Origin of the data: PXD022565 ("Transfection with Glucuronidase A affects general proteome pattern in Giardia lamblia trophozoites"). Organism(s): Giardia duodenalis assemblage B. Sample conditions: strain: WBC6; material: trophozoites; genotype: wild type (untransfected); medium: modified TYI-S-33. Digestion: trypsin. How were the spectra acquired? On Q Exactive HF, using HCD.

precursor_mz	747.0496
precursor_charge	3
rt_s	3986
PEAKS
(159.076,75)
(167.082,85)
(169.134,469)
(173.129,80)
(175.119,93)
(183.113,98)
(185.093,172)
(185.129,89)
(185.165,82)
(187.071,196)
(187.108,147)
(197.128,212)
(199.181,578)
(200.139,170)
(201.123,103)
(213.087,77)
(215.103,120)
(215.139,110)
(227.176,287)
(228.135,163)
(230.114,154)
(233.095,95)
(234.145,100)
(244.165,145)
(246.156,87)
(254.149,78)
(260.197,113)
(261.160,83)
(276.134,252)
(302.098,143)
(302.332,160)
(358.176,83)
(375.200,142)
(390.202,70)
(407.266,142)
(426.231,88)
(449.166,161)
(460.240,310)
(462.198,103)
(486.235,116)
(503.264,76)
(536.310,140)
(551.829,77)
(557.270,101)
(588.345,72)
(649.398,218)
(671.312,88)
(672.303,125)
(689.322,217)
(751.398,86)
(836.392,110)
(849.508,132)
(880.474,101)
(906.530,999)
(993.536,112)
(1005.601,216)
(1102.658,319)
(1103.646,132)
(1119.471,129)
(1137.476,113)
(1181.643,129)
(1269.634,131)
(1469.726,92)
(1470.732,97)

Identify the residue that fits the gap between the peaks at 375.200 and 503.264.
The spacing comes out at 128.064. That corresponds to glutamine (Q), residue mass 128.059.

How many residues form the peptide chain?
Its length is 20 residues.

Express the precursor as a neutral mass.
Subtract 1.00728 from the m/z and multiply the result by 3: 2238.127 Da.

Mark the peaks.
260.20: y2 +LK
407.27: y3 +F
536.31: y4 +E
649.40: y5 +I
849.51: y7 +SI
906.53: y8 +G
1005.60: y9 +V
1102.66: y10 +P
551.83: y10++
228.14: b2 +QV
375.20: b3 +F
503.26: b4 +Q
689.32: b6 +AD
836.39: b7 +F
1137.48: b10 +GED
358.18: b3-NH3
486.24: b4-NH3
557.27: b5-NH3
671.31: b6-H2O
672.30: b6-NH3
1119.47: b10-H2O
200.14: a2
254.15: internal PVG
302.10: internal GED
390.20: internal IEF
449.17: internal DFGE
462.20: internal FQAD

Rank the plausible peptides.
- QVFQADFGEDPVGSIIEFLK (0.99)

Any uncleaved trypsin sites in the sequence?
Zero missed sites.